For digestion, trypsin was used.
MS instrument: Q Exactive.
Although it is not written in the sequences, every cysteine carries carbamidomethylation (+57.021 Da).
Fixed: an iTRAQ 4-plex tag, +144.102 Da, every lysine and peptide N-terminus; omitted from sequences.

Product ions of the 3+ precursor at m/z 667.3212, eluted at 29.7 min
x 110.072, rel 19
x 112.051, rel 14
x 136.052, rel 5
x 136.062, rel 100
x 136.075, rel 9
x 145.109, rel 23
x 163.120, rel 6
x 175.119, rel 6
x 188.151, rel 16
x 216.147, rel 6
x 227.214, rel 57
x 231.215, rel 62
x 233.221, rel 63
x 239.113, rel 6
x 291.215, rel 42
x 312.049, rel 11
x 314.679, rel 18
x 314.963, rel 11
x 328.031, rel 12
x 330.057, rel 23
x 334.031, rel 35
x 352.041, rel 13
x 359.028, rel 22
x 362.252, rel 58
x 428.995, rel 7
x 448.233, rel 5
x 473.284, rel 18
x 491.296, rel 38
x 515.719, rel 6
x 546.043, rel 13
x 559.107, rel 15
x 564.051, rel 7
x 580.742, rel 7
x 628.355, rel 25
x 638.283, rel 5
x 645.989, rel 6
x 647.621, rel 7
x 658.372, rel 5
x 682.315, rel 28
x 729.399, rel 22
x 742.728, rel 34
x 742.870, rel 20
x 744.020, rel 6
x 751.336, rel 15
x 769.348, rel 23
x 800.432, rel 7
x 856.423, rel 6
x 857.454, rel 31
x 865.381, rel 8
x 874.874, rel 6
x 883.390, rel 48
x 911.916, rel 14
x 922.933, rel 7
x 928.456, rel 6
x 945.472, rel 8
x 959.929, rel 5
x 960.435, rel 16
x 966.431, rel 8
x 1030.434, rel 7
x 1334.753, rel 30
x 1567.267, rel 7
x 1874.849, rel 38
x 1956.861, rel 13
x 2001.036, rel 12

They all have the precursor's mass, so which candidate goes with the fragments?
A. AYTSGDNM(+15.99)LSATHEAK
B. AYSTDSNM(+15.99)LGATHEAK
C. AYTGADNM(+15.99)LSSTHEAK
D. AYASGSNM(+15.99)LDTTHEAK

Answer B: AYSTDSNM(+15.99)LGATHEAK. b and y ions matched: 8 for A, 13 for B, 7 for C and 8 for D.

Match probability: 90%
Annotation: 110.07 -> immonium H; 136.08 -> immonium Y; 145.11 -> intact tag; 188.15 -> a1; 216.15 -> b1; 291.22 -> y1; 314.68 -> y4++; 362.25 -> y2; 448.23 -> b3-H2O; 473.28 -> y3-H2O; 491.30 -> y3; 628.36 -> y4; 645.99 -> parent-CH4SO+++; 682.32 -> b5; 729.40 -> y5; 751.34 -> b6-H2O; 769.35 -> b6; 800.43 -> y6; 857.45 -> y7; 865.38 -> b7-H2O; 883.39 -> b7; 966.43 -> b8-CH4SO; 1030.43 -> b8